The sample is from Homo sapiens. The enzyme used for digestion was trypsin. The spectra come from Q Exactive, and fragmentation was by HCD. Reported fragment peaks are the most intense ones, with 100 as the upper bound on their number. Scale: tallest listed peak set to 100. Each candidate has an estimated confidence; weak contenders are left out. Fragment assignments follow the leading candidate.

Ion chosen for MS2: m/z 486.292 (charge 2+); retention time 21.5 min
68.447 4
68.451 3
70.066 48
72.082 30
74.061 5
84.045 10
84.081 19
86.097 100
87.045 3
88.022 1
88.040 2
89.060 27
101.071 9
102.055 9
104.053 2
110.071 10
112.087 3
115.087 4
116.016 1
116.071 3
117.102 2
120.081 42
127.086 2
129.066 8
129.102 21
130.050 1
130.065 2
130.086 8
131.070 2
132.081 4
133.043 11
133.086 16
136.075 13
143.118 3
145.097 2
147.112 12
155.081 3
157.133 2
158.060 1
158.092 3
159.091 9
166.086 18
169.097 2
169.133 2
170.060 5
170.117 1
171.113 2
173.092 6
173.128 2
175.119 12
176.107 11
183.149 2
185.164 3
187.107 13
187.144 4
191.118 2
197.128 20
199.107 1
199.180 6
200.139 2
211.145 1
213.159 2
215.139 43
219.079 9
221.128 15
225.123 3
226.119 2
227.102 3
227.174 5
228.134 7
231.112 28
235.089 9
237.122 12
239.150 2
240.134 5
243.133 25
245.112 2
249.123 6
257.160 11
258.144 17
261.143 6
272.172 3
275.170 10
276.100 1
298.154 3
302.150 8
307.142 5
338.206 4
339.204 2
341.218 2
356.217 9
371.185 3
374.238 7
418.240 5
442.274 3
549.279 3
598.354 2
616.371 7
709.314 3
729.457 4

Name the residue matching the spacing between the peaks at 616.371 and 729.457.
Gap of 113.086 observed, consistent with residue mass 113.084 for leucine or isoleucine (L/I).

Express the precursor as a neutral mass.
970.569 Da, from (m/z − 1.00728) × 2.

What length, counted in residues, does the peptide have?
Residue count: 8.

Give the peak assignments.
m/z 147.112: y1 +K
m/z 275.170: y2 +Q
m/z 374.238: y3 +V
m/z 616.371: y5 +EL
m/z 729.457: y6 +L
m/z 243.133: b2 +EI
m/z 356.217: b3 +L
m/z 129.102: y1-18
m/z 130.086: y1-17
m/z 257.160: y2-18
m/z 258.144: y2-17
m/z 225.123: b2-18
m/z 338.206: b3-18
m/z 102.055: a1
m/z 215.139: a2
m/z 341.218: int LVQ
m/z 72.082: imm V
m/z 84.045: imm E-18
m/z 84.081: imm K-17
m/z 86.097: imm L/I
m/z 101.071: imm Q

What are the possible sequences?
EILELVQK
Probability: 0.90

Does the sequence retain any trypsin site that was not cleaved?
No missed sites.

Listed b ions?
b2 and b3.

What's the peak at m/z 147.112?
The signal at m/z 147.112 corresponds to y1, namely the last residue (K), charge 1+.